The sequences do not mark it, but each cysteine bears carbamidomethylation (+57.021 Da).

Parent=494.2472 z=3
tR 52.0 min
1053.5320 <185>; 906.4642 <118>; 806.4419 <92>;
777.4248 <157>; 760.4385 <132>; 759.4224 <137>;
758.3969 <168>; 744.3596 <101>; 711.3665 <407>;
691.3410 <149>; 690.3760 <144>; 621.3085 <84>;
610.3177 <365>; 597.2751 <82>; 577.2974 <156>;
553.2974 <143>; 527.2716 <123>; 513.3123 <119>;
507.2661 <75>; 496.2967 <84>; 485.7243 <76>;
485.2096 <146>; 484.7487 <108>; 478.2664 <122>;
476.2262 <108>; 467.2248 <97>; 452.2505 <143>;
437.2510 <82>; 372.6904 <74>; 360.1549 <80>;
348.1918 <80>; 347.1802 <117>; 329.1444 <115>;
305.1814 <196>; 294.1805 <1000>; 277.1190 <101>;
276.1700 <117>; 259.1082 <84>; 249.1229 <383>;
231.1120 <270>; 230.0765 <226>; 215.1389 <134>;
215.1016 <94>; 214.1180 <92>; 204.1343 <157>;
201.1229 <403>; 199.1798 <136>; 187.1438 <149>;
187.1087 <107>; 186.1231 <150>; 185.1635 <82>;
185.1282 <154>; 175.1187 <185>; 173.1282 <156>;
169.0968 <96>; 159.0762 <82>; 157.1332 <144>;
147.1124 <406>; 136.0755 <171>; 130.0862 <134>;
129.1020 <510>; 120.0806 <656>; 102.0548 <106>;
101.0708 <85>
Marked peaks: 147.1124 is y1; 294.1805 is y2; 478.2664 is y4; 777.4248 is y7; 906.4642 is y8; 1053.5320 is y9; 527.2716 is y9²⁺; 691.3410 is y12²⁺; 215.1016 is b2; 329.1444 is b3; 129.1020 is y1-H2O; 130.0862 is y1-NH3; 276.1700 is y2-H2O; 187.1087 is a2; 102.0548 is immonium E; 120.0806 is immonium F
Plausible peptides:
1. VDNVFEGNKPSFK [good, 90%]
PTMs: none; Formula: C67H101N17O21; Calculated mass: 1479.7358 Da; Precursor mass error: -10.8 ppm; Explained intensity: 37%; Measured neutral mass: 1479.720 Da; Termini: one end was not made by the enzyme; Order not shown by the fragments: G7-K9, P10-S11

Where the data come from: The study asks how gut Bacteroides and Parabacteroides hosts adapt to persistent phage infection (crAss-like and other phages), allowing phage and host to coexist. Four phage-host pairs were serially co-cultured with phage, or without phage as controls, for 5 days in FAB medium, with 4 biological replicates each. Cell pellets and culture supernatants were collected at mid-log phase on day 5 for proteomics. Digestion was done with trypsin. The instrument was Orbitrap Exploris 480, and the fragmentation method was HCD.